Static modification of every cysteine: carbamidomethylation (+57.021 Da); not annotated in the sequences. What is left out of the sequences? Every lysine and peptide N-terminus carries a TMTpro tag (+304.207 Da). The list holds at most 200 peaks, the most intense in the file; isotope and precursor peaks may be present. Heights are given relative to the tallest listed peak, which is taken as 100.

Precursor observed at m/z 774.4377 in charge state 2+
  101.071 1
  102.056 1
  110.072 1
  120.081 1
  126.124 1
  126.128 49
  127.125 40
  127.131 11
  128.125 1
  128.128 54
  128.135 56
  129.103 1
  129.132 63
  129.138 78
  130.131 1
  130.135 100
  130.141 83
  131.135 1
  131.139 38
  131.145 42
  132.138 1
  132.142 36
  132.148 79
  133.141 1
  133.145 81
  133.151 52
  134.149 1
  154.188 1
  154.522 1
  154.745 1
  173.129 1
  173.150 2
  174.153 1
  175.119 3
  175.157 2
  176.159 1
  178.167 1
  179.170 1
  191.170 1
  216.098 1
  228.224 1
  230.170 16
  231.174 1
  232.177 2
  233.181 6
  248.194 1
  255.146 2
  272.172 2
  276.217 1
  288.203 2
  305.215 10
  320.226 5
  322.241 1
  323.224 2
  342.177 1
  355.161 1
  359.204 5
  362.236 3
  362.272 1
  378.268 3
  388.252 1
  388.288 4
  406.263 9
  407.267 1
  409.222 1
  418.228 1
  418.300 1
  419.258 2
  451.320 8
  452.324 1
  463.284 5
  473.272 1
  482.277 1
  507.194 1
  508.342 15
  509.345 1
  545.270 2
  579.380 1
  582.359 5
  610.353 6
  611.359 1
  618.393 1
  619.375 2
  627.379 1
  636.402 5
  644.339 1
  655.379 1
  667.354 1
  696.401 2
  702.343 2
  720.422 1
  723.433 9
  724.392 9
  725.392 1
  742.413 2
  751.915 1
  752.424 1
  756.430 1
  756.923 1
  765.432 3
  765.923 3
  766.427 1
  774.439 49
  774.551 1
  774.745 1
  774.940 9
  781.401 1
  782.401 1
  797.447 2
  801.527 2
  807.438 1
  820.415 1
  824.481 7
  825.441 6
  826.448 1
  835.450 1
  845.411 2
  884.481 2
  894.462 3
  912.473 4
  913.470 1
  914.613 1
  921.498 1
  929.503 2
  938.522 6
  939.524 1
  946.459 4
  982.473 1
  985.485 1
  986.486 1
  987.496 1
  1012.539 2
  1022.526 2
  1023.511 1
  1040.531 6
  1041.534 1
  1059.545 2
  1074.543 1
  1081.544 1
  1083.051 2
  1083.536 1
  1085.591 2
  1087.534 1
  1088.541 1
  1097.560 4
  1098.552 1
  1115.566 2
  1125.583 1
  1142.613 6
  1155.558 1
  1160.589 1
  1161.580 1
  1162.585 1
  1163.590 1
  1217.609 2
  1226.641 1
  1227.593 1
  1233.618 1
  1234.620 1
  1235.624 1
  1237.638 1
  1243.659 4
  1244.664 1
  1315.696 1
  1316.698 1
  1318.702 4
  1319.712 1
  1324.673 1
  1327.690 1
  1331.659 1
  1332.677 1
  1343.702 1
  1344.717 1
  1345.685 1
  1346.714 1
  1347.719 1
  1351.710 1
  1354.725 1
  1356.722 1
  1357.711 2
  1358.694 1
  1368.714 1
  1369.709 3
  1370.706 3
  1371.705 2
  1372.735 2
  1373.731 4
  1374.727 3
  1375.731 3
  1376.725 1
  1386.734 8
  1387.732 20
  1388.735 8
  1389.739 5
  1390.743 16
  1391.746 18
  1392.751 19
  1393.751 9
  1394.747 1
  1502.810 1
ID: TGFNTSQGK (99%)
Modified residues: only the fixed ones
Monoisotopic mass: 1546.8601 Da
Error: +0.5 ppm
Backbone bonds with an ion: 8 of 8
From protein: Endoplasmic reticulum transmembrane helix translocase (ATP13A1, Q9HD20)
Residues: 417-425
Precursor neutral mass: 1546.861 Da
Residues whose order the peaks leave open: none
Labelled peaks: 130.135 is reporter ion; 130.141 is reporter ion; 133.145 is reporter ion; 132.148 is reporter ion; 129.138 is reporter ion; 129.132 is reporter ion; 128.135 is reporter ion; 128.128 is reporter ion; 133.151 is reporter ion; 774.439 is parent 2+; 126.128 is reporter ion; 131.145 is reporter ion; 127.125 is reporter ion; 131.139 is reporter ion; 132.142 is reporter ion; 508.342 is y2; 127.131 is reporter ion; 305.215 is tag ion; 723.433 is y4; 724.392 is b4; 774.940 is parent 2+ iso1; 406.263 is b1; 451.320 is y1; 824.481 is y5; 1040.531 is b7; 610.353 is b3; 1142.613 is y8; 825.441 is b5; 938.522 is y6; 582.359 is a3; 463.284 is b2; 636.402 is y3; 912.473 is b6; 1097.560 is b8; 765.923 is parent-NH3 2+; 765.432 is parent-H2O 2+; 378.268 is a1; 894.462 is b6-H2O; 1022.526 is b7-H2O; 797.447 is a5; 619.375 is y3-NH3; 696.401 is a4; 884.481 is a6; 1085.591 is y7; 1012.539 is a7; 130.131 is reporter ion; 725.392 is b4 iso1; 509.345 is y2 iso1; 766.427 is parent-NH3 2+ iso1; 807.438 is b5-H2O; 1041.534 is b7 iso1; 133.141 is reporter ion; 913.470 is b6 iso1; 826.448 is b5 iso1; 921.498 is y6-NH3; 618.393 is y3-H2O; 128.125 is reporter ion; 132.138 is reporter ion; 120.081 is imm F; 611.359 is b3 iso1; 1125.583 is y8-NH3; 101.071 is imm Q; 126.124 is reporter ion; 939.524 is y6 iso1; 407.267 is b1 iso1; 452.324 is y1 iso1; 134.149 is reporter ion; 131.135 is reporter ion; 1023.511 is b7-NH3

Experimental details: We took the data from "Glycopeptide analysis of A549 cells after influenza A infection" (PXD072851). The peptides result from digestion with trypsin. MS/MS fragmentation: HCD.